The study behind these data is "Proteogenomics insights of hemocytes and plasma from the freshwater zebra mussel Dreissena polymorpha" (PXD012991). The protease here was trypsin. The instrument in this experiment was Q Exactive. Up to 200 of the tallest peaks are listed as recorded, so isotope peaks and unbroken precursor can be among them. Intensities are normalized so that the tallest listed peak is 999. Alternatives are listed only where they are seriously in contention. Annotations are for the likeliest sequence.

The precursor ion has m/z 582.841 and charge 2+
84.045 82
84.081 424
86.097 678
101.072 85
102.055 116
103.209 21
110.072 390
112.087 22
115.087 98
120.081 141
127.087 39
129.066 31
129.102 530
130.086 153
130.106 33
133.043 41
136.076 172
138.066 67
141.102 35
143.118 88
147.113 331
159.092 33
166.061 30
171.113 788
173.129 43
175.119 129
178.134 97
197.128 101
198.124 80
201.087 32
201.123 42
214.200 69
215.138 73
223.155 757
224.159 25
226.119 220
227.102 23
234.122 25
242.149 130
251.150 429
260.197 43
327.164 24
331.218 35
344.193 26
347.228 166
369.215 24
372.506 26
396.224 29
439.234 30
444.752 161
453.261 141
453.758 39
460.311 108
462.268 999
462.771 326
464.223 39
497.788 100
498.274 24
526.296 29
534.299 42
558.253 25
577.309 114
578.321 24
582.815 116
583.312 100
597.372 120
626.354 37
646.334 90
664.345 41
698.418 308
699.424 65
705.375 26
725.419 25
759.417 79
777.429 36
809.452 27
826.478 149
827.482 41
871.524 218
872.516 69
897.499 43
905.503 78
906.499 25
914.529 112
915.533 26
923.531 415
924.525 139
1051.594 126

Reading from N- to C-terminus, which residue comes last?
Lysine, i.e. K.

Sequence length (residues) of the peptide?
The peptide is 11 residues long.

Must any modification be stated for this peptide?
Nope.

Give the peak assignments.
y1 +K 147.11
y2 +L 260.20
y3 +S 347.23
y4 +L 460.31
y5 +H 597.37
y6 +T 698.42
y7 +Q 826.48
y8 +P 923.53
y8++ 462.27
y9++ +A 497.79
y10 +G 1051.59
y10++ 526.30
b2 +LG 171.11
b3 +A 242.15
y1-H2O 129.10
y1-NH3 130.09
y7-NH3 809.45
y8-H2O++ 453.26
a2 143.12
internal GA 129.07
internal LS-CO 173.13
internal PQ-CO 198.12
internal LS 201.12
internal HL-CO 223.16
internal PQ 226.12
internal HL 251.15
internal PQT 327.16
internal PQTH 464.22
internal PQTHL 577.31
internal PQTHLS 664.35
immonium Q-NH3 84.05
immonium K-NH3 84.08
immonium L/I 86.10
immonium Q 101.07
immonium H 110.07
y1-H2O isotope 130.11
internal HL-CO isotope 224.16
y8-H2O++ isotope 453.76
y8++ isotope 462.77
y6 isotope 699.42
y7 isotope 827.48

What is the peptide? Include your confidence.
LGAPQTHLSLK (secure, 99%)

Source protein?
EF-hand domain-containing protein (DPMN_123039, A0A9D4GTP7), residues 76 to 86.